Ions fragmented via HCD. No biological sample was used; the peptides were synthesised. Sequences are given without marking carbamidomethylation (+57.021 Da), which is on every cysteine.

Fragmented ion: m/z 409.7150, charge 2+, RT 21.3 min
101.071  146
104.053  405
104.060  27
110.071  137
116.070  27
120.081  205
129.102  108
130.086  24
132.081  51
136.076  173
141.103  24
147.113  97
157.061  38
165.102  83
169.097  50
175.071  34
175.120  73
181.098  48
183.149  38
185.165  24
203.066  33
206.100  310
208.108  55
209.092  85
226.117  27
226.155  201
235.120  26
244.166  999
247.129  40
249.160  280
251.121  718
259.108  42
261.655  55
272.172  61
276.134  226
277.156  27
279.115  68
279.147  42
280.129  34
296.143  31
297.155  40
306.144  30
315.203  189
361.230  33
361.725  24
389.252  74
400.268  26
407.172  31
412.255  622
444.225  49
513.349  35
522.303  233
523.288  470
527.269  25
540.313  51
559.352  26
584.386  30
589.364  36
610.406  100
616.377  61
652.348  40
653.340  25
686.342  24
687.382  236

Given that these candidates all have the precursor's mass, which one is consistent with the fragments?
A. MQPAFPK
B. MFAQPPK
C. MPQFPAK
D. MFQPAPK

D fits best.

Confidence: confident
Marked peaks: y2 at 244.166 | a2 at 251.121 | y4 at 412.255 | y5-NH3 at 523.288 | M immonium at 104.053 | y6 at 687.382 | int FQ at 276.134 | F immonium at 120.081 | y2-H2O at 226.155 | y3 at 315.203 | Q immonium at 101.071 | y1-H2O at 129.102 | y1 at 147.113 | b2 at 279.115 | y5 at 540.313 | int PA at 169.097 | int FQPA at 444.225 | int QPA at 297.155 | b3 at 407.172 | int QP at 226.117 | y1-NH3 at 130.086 | int PA-CO at 141.103